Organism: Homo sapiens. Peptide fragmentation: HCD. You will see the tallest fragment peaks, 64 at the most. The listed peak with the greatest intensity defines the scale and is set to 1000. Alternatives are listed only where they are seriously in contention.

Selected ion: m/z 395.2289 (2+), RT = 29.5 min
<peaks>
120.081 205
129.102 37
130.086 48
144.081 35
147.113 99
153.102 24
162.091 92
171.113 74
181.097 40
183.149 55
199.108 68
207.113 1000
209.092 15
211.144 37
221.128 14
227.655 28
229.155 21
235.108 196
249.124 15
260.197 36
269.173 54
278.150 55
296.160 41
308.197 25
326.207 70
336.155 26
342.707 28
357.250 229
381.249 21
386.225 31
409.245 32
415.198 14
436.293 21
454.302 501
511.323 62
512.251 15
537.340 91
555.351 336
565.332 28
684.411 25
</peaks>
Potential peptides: {"SFTPPIK": "almost certain"}
Modifications: none | Calculated monoisotopic mass: 788.4432 Da | Mass error: +0.0 ppm | Explained intensity: 90% | Bond coverage: 5 of 6 | Organism: Homo sapiens | Neutral mass: 788.443 Da | Order not fixed by the main ion series: S1-F2
Peak labels: 120.081 = imm F | 129.102 = y1-H2O | 130.086 = y1-NH3 | 147.113 = y1 | 171.113 = internal TP-CO | 181.097 = internal TP-H2O | 183.149 = internal PI-CO | 199.108 = internal TP | 207.113 = a2 | 211.144 = internal PI | 221.128 = internal FT-CO | 227.655 = y4++ | 235.108 = b2 | 249.124 = internal FT | 260.197 = y2 | 269.173 = y5-H2O++ | 278.150 = internal TPP-H2O | 296.160 = internal TPP | 308.197 = internal PPI | 336.155 = b3 | 342.707 = y6-H2O++ | 357.250 = y3 | 386.225 = precursor-H2O++ | 409.245 = internal TPPI | 415.198 = b4-H2O | 436.293 = y4-H2O | 454.302 = y4 | 512.251 = b5-H2O | 537.340 = y5-H2O | 555.351 = y5 | 684.411 = y6-H2O